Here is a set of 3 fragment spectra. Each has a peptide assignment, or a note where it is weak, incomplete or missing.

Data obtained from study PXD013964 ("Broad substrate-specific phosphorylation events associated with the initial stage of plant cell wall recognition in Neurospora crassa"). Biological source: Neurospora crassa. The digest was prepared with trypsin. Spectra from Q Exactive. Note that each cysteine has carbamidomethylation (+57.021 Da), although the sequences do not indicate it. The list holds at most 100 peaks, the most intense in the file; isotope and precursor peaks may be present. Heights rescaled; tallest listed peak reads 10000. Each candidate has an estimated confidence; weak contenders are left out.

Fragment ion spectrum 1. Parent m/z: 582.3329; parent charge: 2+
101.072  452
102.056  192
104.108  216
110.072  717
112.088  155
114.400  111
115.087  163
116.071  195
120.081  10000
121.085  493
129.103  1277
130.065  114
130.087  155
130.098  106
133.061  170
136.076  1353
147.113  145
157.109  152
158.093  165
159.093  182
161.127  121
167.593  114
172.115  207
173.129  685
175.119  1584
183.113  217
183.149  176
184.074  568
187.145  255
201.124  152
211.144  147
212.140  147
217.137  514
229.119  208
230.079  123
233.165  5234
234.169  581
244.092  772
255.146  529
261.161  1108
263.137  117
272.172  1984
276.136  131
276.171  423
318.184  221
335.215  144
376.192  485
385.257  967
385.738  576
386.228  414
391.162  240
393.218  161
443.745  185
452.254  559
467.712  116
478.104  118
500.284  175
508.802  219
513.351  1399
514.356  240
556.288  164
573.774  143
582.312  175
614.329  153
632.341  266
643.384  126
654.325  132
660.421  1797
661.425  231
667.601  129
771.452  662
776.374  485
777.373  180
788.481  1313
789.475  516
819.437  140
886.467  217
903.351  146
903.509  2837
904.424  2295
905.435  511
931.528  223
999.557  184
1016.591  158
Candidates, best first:
1) FLDQFKLPR (confidence 0.99)
Modified residues: none | Mass error: +1.2 ppm | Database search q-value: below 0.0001 | From protein: T-complex protein 1 subunit zeta (NCU09709, Q7S2R7) | Observed mass: 1162.651 Da
Fragment ions:
Q immonium 101.072
R-NH3 immonium 112.088
F immonium 120.081
F immonium isotope 121.085
y1-H2O 157.109
y1-NH3 158.093
y1 175.119
int. LP-CO 183.149
int. LD-CO 201.124
int. LP 211.144
int. LD 229.119
a2 233.165
a2 isotope 234.169
int. DQ 244.092
y2-NH3 255.146
b2 261.161
y2 272.172
int. QF 276.136
int. FK 276.171
b3 376.192
y3 385.257
y6-NH3++ 386.228
int. DQF 391.162
y7-NH3++ 443.745
y7++ 452.254
y8-NH3++ 500.284
y8++ 508.802
y4 513.351
y4 isotope 514.356
y5 660.421
y5 isotope 661.425
y6-NH3 771.452
y6 788.481
y7 903.509
y8-NH3 999.557
y8 1016.591

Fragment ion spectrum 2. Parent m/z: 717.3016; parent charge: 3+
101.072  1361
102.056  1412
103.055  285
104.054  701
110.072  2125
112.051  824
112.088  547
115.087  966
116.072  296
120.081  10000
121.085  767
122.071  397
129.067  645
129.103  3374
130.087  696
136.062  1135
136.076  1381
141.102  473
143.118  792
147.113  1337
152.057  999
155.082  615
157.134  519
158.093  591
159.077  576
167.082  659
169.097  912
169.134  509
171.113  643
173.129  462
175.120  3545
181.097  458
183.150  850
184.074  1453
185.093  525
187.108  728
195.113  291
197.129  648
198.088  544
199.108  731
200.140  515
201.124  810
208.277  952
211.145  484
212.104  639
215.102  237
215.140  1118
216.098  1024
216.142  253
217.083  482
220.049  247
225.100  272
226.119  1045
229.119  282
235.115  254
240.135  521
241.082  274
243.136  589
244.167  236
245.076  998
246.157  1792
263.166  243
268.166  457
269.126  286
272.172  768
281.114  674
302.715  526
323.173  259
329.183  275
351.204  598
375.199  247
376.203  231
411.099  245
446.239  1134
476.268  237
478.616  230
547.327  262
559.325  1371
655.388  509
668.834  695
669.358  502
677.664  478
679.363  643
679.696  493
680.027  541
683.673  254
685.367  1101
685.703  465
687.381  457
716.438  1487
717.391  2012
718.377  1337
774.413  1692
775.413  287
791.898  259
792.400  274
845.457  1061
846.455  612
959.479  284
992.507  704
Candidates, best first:
1) S(ph)SNTDSELDEFASQLAEAR (confidence 0.30)
2) SSNTDS(ph)ELDEFASQLAEAR (confidence 0.25)
3) SS(ph)NTDSELDEFASQLAEAR (confidence 0.20)
4) SSNT(ph)DSELDEFASQLAEAR (confidence 0.20)
The peaks do not settle the modification site.
From protein: Uncharacterized protein (NCU05575, Q7S6Y8) | Observed mass: 2148.883 Da
Fragment ions (best match):
Q immonium 101.072
E immonium 102.056
R-NH3 immonium 112.088
F immonium 120.081
F immonium isotope 121.085
y1-NH3 158.093
y1 175.120
y2 246.157
int. SQL 329.183
y3 375.199
y4 446.239
y5 559.325
y6-H2O 669.358
y6 687.381
y7 774.413
y7 isotope 775.413
y8 845.457
y8 isotope 846.455
y9 992.507

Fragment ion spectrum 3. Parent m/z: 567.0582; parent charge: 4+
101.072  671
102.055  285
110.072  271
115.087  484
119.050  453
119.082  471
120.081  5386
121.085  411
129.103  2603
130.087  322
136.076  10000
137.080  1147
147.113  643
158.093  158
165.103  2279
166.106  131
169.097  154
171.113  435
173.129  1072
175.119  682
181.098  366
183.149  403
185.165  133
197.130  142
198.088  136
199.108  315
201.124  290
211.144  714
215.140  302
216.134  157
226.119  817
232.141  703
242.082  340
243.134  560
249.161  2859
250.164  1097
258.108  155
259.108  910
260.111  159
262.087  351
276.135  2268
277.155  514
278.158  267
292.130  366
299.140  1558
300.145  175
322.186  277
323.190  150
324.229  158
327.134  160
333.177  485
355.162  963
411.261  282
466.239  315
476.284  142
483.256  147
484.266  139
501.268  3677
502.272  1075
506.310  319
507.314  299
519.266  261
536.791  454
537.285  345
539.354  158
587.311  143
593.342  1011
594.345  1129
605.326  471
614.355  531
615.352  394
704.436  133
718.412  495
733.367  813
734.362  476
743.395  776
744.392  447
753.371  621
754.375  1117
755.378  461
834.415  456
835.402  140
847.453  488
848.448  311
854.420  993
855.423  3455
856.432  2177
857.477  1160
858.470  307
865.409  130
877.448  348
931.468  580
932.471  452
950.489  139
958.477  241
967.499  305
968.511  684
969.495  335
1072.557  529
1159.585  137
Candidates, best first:
1) YYQSLKPLLSPQELENSKK (confidence 0.99)
Modified residues: none | Mass error: -0.7 ppm | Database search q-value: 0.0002 | From protein: Carnitine O-acetyltransferase, mitochondrial (NCU08002, Q7SAN8) | Observed mass: 2264.204 Da
Fragment ions:
Q immonium 101.072
E immonium 102.055
y1-H2O 129.103
y1-NH3 130.087
Y immonium 136.076
Y immonium isotope 137.080
y1 147.113
a2 299.140
a2 isotope 300.145
int. PLL 324.229
b2 327.134
int. PQE 355.162
int. PLLS 411.261
y4 476.284
y9++ 536.791
y5-H2O 587.311
y5 605.326
y6 718.412
y7 847.453
y8-NH3 958.477
y9 1072.557